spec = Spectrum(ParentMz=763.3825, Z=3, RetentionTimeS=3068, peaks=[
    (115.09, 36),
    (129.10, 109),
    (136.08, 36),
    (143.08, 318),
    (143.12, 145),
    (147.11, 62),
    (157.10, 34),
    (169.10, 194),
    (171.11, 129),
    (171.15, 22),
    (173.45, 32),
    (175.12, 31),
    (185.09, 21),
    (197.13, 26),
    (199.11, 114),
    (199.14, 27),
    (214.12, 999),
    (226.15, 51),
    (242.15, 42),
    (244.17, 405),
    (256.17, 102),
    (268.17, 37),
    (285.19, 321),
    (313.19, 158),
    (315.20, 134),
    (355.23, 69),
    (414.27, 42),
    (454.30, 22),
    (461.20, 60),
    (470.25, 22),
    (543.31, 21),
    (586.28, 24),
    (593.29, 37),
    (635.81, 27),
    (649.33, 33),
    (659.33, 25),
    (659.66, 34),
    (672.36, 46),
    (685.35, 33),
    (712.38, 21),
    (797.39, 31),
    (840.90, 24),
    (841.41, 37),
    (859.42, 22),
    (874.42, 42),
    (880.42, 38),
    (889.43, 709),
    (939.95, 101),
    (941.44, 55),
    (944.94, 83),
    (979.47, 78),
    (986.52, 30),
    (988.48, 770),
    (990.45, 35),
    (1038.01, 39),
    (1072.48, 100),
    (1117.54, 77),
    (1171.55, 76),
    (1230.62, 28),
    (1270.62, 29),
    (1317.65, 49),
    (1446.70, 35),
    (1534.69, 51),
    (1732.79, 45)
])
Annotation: 115.09 is a(2)+, 129.10 is y(1)-H2O+, 143.08 is b(2)+, 143.12 is internal-AV-CO, 147.11 is y(1)+, 157.10 is internal-PS-CO, 169.10 is internal-AP, 171.11 is internal-AV, 185.09 is internal-PS, 197.13 is internal-VP, 199.11 is internal-PT, 214.12 is b(3)+, 226.15 is y(2)-H2O+, 242.15 is internal-AAV, 244.17 is y(2)+, 268.17 is internal-AVP, 285.19 is a(4)+, 313.19 is b(4)+, 315.20 is y(3)+, 414.27 is y(4)+, 461.20 is internal-PSFE, 543.31 is y(5)+, 659.33 is y(12)++, 672.36 is y(6)+, 797.39 is y(14)++, 840.90 is y(15)++, 841.41 is y(15)++ isotope, 874.42 is y(8)+, 880.42 is y(16)-H2O++, 889.43 is y(16)++, 939.95 is y(17)++, 979.47 is y(18)-H2O++, 988.48 is y(18)++, 1038.01 is y(19)++, 1117.54 is y(10)+, 1230.62 is y(11)+, 1317.65 is y(12)+, 1446.70 is y(13)+
Peptide call: AAAVPTPSFESLKDSDEEVAPK (near certain, 99%)
Chemical formula: C100H158N24O37 | Monoisotopic mass: 2287.1220 Da | Error: +1.6 ppm | Explained intensity: 84% | Bond coverage: 18 of 21 | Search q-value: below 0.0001

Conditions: The study's record names Sulfurospirillum multivorans and Sulfurospirillum cavolei NBRC 109482. Experimental condition: material: cells; extract: crude extract, short SDS gel cleanup. The protein sample was treated with trypsin for digestion. Peptides were fragmented with HCD and the spectra were recorded on Orbitrap Fusion.